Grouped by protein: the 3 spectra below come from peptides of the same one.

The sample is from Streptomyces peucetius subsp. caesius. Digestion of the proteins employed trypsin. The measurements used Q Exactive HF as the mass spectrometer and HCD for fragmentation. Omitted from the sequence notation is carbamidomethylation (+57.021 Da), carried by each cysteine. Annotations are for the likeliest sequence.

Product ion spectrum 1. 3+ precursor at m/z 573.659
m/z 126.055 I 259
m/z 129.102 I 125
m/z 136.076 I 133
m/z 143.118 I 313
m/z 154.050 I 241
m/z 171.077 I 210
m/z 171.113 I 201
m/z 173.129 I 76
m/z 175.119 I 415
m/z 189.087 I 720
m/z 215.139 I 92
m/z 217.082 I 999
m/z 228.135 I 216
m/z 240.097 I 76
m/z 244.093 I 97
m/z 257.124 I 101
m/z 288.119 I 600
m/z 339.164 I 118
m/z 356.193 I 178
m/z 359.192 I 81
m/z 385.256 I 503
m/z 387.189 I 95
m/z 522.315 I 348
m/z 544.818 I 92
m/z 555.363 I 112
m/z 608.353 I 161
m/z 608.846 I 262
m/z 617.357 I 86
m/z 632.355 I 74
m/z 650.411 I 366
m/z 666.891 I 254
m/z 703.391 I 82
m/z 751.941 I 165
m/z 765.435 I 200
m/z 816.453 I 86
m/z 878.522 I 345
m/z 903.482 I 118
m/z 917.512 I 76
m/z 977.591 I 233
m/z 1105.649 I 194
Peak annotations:
  143.118 internal-AV-CO
  171.113 internal-AV
  175.119 y1
  189.087 a2
  217.082 b2
  228.135 internal-VQ
  257.124 internal-QQ
  288.119 b3
  356.193 internal-VQQ
  359.192 a4
  385.256 y3
  387.189 b4
  522.315 y4
  544.818 y9-NH3++
  608.353 y10-H2O++
  608.846 y10-NH3++
  617.357 y10++
  650.411 y5
  666.891 y11++
  751.941 y13++
  765.435 y6
  878.522 y7
  977.591 y8
  1105.649 y9
Plausible peptides:
* SEAVVQQVLDKHPIR, 99%

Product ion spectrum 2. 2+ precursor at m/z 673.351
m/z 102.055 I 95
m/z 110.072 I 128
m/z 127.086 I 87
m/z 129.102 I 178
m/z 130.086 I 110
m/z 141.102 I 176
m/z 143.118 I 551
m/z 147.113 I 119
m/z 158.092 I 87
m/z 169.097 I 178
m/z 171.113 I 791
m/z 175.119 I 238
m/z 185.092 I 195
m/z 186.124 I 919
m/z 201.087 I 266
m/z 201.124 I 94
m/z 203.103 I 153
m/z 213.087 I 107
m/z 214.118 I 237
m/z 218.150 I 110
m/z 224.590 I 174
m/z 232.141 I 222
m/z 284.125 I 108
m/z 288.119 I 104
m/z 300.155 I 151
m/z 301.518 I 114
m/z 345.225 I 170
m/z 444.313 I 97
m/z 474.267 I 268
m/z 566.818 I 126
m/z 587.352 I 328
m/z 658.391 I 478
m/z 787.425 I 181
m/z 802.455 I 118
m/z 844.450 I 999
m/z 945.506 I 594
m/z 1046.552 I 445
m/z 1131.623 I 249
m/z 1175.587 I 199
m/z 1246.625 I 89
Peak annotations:
  102.055 Imm-E
  143.118 a2
  158.092 y1-NH3
  171.113 b2
  175.119 y1
  185.092 internal-TT-H2O
  201.087 internal-AE
  203.103 internal-TT
  232.141 y2
  288.119 internal-TGE
  300.155 b3
  345.225 y3
  474.267 y4
  587.352 y5
  658.391 y6
  787.425 y7
  844.450 y8
  945.506 y9
  1046.552 y10
  1175.587 y11
  1246.625 y12
Plausible peptides:
* VAETTGEALEIGR, 99%

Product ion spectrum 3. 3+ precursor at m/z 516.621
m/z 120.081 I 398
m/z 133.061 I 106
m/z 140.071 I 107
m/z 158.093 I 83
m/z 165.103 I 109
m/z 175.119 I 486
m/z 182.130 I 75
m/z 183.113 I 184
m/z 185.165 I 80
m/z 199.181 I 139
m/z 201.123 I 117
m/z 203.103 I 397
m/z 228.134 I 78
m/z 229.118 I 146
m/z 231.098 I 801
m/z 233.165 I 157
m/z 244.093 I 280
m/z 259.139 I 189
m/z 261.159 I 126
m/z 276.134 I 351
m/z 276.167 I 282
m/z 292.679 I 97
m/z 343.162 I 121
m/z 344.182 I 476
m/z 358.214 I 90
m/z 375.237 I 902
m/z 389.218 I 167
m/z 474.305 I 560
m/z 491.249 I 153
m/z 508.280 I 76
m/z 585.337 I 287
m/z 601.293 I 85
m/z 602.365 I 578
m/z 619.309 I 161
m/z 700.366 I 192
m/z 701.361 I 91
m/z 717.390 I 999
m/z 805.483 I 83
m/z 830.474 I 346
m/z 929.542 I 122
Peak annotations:
  120.081 Imm-F
  158.093 y1-NH3
  175.119 y1
  183.113 internal-VT-H2O
  201.123 internal-VT
  203.103 a2
  228.134 internal-QV
  229.118 internal-LD
  231.098 b2
  233.165 internal-IF-CO
  244.093 internal-DQ
  259.139 y2-NH3
  261.159 internal-IF
  276.134 internal-FQ
  276.167 y2
  292.679 y5-H2O++
  343.162 internal-DQV
  344.182 b3
  375.237 y3
  389.218 internal-IFQ
  474.305 y4
  491.249 b4
  585.337 y5-NH3
  601.293 b5-H2O
  602.365 y5
  619.309 b5
  700.366 b6-H2O
  717.390 y6
  830.474 y7
  929.542 y8
Plausible peptides:
* TEIFQVLDQVVTR, 99%

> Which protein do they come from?
3-hydroxybutyryl-CoA dehydrogenase (OGH68_06625, A0ABY6I5A2).

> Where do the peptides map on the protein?
VAETTGEALEIGR (32-44), TEIFQVLDQVVTR (99-111), SEAVVQQVLDKHPIR (169-183).

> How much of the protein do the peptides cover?
covered=41; length=286 residues; coverage=14%